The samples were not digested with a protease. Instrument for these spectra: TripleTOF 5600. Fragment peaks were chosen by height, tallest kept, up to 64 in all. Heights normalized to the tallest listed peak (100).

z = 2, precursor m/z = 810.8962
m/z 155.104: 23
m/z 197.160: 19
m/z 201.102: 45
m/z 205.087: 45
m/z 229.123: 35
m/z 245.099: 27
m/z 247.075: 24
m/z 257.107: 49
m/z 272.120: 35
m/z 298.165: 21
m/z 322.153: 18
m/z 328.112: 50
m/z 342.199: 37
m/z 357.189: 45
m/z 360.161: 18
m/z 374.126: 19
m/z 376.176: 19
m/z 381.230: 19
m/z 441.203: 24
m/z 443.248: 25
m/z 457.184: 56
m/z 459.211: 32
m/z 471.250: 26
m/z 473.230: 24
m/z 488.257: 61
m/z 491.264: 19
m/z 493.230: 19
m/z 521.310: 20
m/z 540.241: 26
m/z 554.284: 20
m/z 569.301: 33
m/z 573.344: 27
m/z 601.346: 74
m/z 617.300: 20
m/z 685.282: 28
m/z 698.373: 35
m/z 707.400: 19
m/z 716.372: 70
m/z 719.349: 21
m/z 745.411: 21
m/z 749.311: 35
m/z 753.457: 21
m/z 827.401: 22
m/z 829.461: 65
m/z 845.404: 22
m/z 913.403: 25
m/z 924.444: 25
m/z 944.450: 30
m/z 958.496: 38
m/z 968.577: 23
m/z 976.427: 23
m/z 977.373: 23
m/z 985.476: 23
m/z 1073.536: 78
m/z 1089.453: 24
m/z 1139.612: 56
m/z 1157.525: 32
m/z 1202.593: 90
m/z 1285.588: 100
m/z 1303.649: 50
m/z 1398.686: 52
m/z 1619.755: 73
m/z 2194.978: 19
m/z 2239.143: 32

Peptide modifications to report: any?
No modifications to list.

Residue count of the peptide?
The peptide is 14 residues long.

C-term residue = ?
The residue is alanine (A).

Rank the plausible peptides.
KMDLIDLEDETIDA (confidence 0.99)

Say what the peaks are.
y2 +DA 205.09, b4 488.26, b5 +I 601.35, b6 +D 716.37, b7 +L 829.46, b8 +E 958.50, b9 +D 1073.54, b10 +E 1202.59, b11 +T 1303.65, b6-H2O 698.37, b8-NH3++ 471.25, b11-H2O 1285.59, b12-H2O 1398.69, a5 573.34, int. MDL 360.16, int. EDE 374.13, int. DETI 459.21

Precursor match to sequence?
By calculation the m/z is 810.8873, which means an error of +11.0 ppm.